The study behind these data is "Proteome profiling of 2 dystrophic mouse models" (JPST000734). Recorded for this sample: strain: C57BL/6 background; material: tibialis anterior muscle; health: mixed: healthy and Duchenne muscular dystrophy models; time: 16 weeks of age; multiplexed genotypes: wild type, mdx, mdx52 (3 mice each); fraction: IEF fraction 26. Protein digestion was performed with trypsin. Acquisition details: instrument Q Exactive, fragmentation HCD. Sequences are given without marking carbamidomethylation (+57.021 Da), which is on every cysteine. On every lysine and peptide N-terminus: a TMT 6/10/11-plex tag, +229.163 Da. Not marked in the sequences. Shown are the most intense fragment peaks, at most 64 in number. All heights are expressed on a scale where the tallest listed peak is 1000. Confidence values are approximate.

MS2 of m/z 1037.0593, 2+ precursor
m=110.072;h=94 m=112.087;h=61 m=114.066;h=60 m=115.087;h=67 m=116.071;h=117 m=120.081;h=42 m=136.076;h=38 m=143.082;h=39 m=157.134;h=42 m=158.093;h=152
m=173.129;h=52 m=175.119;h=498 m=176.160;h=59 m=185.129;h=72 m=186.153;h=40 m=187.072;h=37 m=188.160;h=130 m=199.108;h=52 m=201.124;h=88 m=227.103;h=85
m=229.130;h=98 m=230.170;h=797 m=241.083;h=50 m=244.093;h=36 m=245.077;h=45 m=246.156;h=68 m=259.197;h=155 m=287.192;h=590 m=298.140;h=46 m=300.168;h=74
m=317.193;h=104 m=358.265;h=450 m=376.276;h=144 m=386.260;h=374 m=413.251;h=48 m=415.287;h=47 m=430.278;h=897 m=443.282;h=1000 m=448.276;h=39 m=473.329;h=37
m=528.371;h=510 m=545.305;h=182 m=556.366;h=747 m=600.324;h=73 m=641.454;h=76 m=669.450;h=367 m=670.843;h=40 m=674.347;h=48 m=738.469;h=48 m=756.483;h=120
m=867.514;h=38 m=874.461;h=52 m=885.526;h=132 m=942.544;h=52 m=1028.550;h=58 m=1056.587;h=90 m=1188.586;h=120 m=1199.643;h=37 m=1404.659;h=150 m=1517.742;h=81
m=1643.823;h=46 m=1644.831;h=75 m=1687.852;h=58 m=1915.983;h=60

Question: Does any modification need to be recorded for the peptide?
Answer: Yes, it is modified: methylation on E10.

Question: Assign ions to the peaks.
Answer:
175.119: y1 +R
246.156: y2 +A
317.193: y3 +A
430.278: y4 +I
545.305: y5 +D
674.347: y6 +E
874.461: y8 +TV
1188.586: y11 +GNE[Methyl]
1404.659: y13 +SE
1517.742: y14 +I
1687.852: y16 +GI
287.192: b1 +G
386.260: b2 +V
443.282: b3 +G
556.366: b4 +I
669.450: b5 +I
756.483: b6 +S
885.526: b7 +E
942.544: b8 +G
1056.587: b9 +N
1199.643: b10 +E[Methyl]
1643.823: b14
158.093: y1-17
229.130: y2-17
300.168: y3-17
413.251: y4-17
738.469: b6-18
867.514: b7-18
259.197: a1
358.265: a2
415.287: a3
528.371: a4
641.454: a5
1028.550: p-17^2+
115.087: int(AA-28)
143.082: int(AA)
157.134: int(IA-28)
173.129: int(IS-28)
185.129: int(IA)
187.072: int(EG)
201.124: int(IS)
245.077: int(ED)
112.087: imm. R-17
230.170: tag ion
1644.831: b14 13C

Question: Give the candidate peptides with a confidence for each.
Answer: GVGIISEGNE[Methyl]TVEDIAAR (90%)

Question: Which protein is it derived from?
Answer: Sodium/potassium-transporting ATPase subunit alpha-1 (Atp1a1, Q8VDN2), residues 630 to 647; number of other genes with the same peptide: 2.

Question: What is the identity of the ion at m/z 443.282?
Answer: m/z 443.282, ion b3, the first 3 residues (GVG), charge 1+.

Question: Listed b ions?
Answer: b1, b2, b3, b4, b5, b6, b7, b8, b9, b10 and b14.